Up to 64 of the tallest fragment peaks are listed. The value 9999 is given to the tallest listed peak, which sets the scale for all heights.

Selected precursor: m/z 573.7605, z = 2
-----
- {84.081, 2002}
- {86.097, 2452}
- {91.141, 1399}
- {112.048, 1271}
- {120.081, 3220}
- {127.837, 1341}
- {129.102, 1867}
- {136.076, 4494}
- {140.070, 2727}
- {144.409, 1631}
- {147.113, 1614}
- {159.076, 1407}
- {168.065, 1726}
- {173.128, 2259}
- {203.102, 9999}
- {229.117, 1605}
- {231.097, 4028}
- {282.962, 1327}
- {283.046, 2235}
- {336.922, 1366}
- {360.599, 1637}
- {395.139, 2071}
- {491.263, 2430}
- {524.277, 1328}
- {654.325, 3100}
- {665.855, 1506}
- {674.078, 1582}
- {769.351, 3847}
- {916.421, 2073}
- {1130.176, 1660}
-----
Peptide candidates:
* TEFDYC[+57.0215]AIK (near certain, 99%)
PTMs: carbamidomethylation on C6 | Monoisotopic mass: 1145.5063 Da | Error: +0.1 ppm | Intensity explained: 61% | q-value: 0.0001 | Measured neutral mass: 1145.506 Da | Order not fixed by the main ion series: T1-E2, C6-I8
Assigned peaks: 84.08 Imm-K-NH3, 86.10 Imm-L/I, 120.08 Imm-F, 129.10 y1-H2O, 136.08 Imm-Y, 147.11 y1, 203.10 a2, 231.10 b2, 395.14 int. YC[+57.0215]A, 491.26 y4, 654.33 y5, 769.35 y6, 916.42 y7

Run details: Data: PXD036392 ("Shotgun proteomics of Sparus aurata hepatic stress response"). organism=Sparus aurata. Conditions of this sample: material: liver; trial: net handling; time: 45 days. The enzyme used for digestion was trypsin. The measurements were made on Q Exactive.